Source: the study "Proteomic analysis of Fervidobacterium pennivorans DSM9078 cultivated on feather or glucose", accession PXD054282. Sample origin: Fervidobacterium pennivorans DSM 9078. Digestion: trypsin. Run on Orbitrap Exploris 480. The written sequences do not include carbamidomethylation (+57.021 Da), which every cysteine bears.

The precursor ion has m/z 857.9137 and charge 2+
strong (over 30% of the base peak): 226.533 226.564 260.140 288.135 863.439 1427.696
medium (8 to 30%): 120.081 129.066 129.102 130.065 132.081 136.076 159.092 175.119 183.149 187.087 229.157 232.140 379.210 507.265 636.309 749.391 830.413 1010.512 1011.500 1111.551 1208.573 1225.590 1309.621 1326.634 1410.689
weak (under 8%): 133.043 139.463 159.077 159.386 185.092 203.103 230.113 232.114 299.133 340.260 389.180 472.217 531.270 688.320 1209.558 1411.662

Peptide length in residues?
It contains 14 residues.

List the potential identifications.
TWTTNTFNIEQFGR
P(correct): 99%
Could also be: n/a

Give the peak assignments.
175.119 → y1
232.140 → y2
379.210 → y3
507.265 → y4
636.309 → y5
749.391 → y6
863.439 → y7
1010.512 → y8
1111.551 → y9
1225.590 → y10
1326.634 → y11
1427.696 → y12
288.135 → b2
389.180 → b3
1208.573 → b10
1309.621 → y11-NH3
1410.689 → y12-NH3
472.217 → b4-H2O
260.140 → a2
185.092 → int. TT-H2O
203.103 → int. TT
120.081 → imm F
159.092 → imm W

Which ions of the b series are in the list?
b2, b3 and b10.

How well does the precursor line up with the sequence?
The theoretical value, m/z 857.9128, yields a relative error of +1.0 ppm.